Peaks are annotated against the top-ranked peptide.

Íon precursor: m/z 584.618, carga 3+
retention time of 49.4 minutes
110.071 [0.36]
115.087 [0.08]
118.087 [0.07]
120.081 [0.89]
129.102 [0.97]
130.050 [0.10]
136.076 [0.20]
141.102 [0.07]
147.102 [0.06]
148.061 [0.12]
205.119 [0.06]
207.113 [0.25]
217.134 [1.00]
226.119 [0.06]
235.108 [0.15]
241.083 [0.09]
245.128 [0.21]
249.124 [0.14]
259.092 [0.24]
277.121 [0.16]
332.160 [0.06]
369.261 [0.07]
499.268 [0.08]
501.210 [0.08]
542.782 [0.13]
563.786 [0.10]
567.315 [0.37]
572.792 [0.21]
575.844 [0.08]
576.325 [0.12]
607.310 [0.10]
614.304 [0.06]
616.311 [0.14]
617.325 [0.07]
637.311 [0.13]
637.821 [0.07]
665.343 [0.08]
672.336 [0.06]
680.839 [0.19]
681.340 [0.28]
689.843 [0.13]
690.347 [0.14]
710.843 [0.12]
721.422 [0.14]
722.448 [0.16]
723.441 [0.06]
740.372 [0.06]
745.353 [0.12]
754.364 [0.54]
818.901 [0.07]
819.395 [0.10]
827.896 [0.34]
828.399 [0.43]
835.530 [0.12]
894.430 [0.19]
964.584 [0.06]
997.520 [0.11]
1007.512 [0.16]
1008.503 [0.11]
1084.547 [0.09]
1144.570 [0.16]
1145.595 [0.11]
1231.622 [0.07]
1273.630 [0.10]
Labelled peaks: 148.061 -> y(1), 894.430 -> y(7), 1007.512 -> y(8), 1144.570 -> y(9), 572.792 -> y(9)²⁺, 1273.630 -> y(10), 637.311 -> y(10)²⁺, 710.843 -> y(11)²⁺, 754.364 -> y(12)²⁺, 827.896 -> y(13)²⁺, 245.128 -> b(2), 332.160 -> b(3), 130.050 -> y(1)-H2O, 259.092 -> y(2)-H2O, 563.786 -> y(9)-H2O²⁺, 745.353 -> y(12)-H2O²⁺, 818.901 -> y(13)-H2O²⁺, 819.395 -> y(13)-NH3²⁺, 217.134 -> a(2), 207.113 -> int(FS-CO), 235.108 -> int(FS), 249.124 -> int(FE-CO), 277.121 -> int(FE), 501.210 -> int(SFEH), 110.071 -> immonium H, 120.081 -> immonium F, 828.399 -> y(13)²⁺ M+1
Proposed peptide: PFSFEHIREGKFEE
Confidence: firm
Lower-ranked matches: none in contention
Calculated monoisotopic mass: 1750.8315 Da; Share of listed intensity explained: 57%; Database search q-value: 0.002; Species: Homo sapiens; Residues the ladder does not order: R8-E13

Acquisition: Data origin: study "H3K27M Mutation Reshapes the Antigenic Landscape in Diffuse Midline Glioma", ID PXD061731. Species sampled: Homo sapiens. Sample conditions: strain: BT245; material: cells; genotype: H3K27M knockout (mutant H3F3A allele disrupted); health: diffuse midline glioma, H3K27-altered; treatment: untreated; medium: tumour stem medium; extract: HLA class I immunoprecipitation (W6/32). Protease digestion: not performed. Tandem mass spectra were obtained on Orbitrap Exploris 480 by means of HCD fragmentation.